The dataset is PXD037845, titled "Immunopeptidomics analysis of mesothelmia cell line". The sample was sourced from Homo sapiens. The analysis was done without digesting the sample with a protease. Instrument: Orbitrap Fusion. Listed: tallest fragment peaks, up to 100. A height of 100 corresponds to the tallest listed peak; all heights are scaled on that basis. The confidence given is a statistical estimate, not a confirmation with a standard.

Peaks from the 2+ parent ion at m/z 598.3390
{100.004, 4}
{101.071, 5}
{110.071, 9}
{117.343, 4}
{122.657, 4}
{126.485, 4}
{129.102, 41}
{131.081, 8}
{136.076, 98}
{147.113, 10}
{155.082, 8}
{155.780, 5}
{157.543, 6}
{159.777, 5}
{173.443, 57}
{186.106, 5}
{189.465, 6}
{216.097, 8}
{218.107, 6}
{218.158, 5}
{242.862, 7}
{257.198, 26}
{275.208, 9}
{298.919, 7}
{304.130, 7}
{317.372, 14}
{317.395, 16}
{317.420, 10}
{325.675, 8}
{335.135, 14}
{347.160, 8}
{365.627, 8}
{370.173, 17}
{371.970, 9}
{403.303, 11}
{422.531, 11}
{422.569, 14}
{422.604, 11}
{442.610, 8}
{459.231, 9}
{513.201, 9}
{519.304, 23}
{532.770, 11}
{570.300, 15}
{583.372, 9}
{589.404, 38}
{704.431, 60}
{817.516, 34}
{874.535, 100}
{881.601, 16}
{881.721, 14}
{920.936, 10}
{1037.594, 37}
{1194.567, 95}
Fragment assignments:
147.113	y1
275.208	y2
403.303	y3
589.404	y5
704.431	y6
817.516	y7
874.535	y8
1037.594	y9
519.304	y9++
129.102	y1-H2O
257.198	y2-H2O
304.130	b3-H2O
131.081	a2
136.076	immonium Y
Call: GTYGLDSVKKK - very strong
Mods: none
Share of listed intensity explained: 51%
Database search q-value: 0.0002
Protein match: Germ cell-less protein-like 1 (GMCL1, Q96IK5)
Residues: 221-231
Taxon: Homo sapiens
Order not fixed by the main ion series: G1-T2, S7-V8